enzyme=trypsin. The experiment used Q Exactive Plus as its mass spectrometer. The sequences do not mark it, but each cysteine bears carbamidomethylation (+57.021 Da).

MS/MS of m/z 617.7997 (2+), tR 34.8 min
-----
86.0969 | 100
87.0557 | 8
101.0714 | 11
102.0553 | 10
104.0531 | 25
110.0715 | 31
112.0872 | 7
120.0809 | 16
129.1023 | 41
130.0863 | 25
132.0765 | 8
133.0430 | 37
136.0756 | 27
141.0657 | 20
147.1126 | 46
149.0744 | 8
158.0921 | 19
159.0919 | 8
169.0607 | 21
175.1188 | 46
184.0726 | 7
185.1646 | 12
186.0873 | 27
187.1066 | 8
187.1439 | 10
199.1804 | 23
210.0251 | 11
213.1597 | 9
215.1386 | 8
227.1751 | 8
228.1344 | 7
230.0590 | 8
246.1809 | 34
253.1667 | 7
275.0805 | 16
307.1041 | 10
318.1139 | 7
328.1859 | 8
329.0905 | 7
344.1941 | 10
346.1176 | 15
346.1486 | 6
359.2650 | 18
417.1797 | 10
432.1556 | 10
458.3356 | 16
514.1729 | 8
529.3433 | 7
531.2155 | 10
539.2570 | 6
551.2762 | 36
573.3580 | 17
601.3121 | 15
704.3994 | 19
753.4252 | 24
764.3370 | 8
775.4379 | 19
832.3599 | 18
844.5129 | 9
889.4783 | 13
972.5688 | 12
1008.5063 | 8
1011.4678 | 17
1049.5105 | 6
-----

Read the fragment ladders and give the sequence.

The precursor at m/z 617.7997, charge 2+, has a neutral mass of 1233.585 Da.

y ladder (C-terminus first), start = water + proton (19.018):
y1 147.1126: +128.0948 = K
y2 246.1809: +99.0683 = V
y3 359.2650: +113.0841 = L/I
y4 458.3356: +99.0706 = V
y5 573.3580: +115.0224 = D
y6 704.3994: +131.0414 = M
y7 775.4379: +71.0385 = A
y8 889.4783: +114.0404 = N
y9 1049.5105: +160.0322 = C(+57.02)
MH+ minus the last y ion: 185.08 = a gap that may be A + N, or G + Q (this step gives no order)

b series, N-terminal residue first, counted from a proton (1.007):
b2 186.0873: +185.0800 = a gap that may be A + N, or G + Q (this step gives no order)
b3 346.1176: +160.0303 = C(+57.02)

Reading, N- to C-terminus: <185.0800>CNAMDVLVK (unresolved stretches are given as masses). L = Leu or Ile.

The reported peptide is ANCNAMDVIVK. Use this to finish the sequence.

AN weighs 185.080, for the gap of 185.0800.
Its calculated mass is 1233.585 Da, and the precursor gives 1233.585.

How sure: 99%
Fragment annotation: 86.0969 immonium L/I, 87.0557 immonium N, 104.0531 immonium M, 129.1023 y1-H2O, 130.0863 y1-NH3, 133.0430 immonium C(cam), 147.1126 y1, 158.0921 a2, 169.0607 b2-NH3, 185.1646 int(VI-CO), 186.0873 b2, 213.1597 int(VI), 246.1809 y2, 275.0805 int(NC), 318.1139 int(AMD), 328.1859 int(DVI), 329.0905 b3-NH3, 344.1941 y6-NH3++, 346.1176 b3, 359.2650 y3, 417.1797 int(AMDV), 432.1556 int(NAMD), 458.3356 y4, 514.1729 b5-NH3, 573.3580 y5, 704.3994 y6, 775.4379 y7, 889.4783 y8, 1049.5105 y9